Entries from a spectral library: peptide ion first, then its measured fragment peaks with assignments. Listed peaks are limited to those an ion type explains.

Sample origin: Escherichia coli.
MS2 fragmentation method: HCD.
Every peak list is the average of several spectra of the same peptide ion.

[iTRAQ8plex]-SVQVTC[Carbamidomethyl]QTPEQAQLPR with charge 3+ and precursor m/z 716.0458
101.072: 41 "imm(Q)"
133.044: 35 "imm(C(cam))"
175.119: 35 "y1"
272.173: 35 "y2"
305.211: 26 "tag ion"
355.162: 16 "internal PEQ"
392.244: 32 "b1"
491.315: 30 "b2"
584.357: 20 "y5"
619.371: 76 "b3"
620.367: 22 "b3 13C"
712.414: 24 "y6"
718.439: 44 "b4"
841.456: 17 "y7"
938.508: 100 "y8"
Conf.: 99%

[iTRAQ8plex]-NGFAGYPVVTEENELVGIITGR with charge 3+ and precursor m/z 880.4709
102.056: 28 "imm(E)"
136.077: 100 "imm(Y)"
169.135: 40 "internal PV-CO"
175.120: 39 "y1"
197.130: 44 "internal PV"
231.098: 23 "internal TE"
232.142: 16 "y2"
244.095: 23 "internal EN"
259.095: 38 "internal EE"
305.212: 27 "tag ion"
333.191: 31 "y3"
446.276: 33 "y4"
616.383: 63 "y6"
623.350: 18 "b3"
694.386: 19 "b4"
715.453: 36 "y7"
751.407: 77 "b5"
828.538: 23 "y8"
886.479: 29 "a6"
914.472: 96 "b6"
1071.627: 18 "y10"
1110.594: 30 "b8"
1200.672: 18 "y11"
1209.662: 16 "b9"
1430.776: 16 "y13"
Conf.: 99%

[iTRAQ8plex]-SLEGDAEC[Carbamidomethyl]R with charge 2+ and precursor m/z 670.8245
102.056: 13 "imm(E)"
133.044: 21 "imm(C(cam))"
158.093: 24 "y1-NH3"
175.120: 58 "y1"
305.211: 13 "tag ion"
318.124: 42 "y2-NH3"
335.151: 94 "y2"
392.242: 40 "b1"
505.329: 15 "b2"
535.231: 100 "y4"
634.371: 17 "b3"
707.279: 39 "y6"
806.418: 36 "b5"
836.324: 19 "y7"
877.456: 12 "b6"
949.408: 28 "y8"
1006.503: 12 "b7"
Conf.: 99%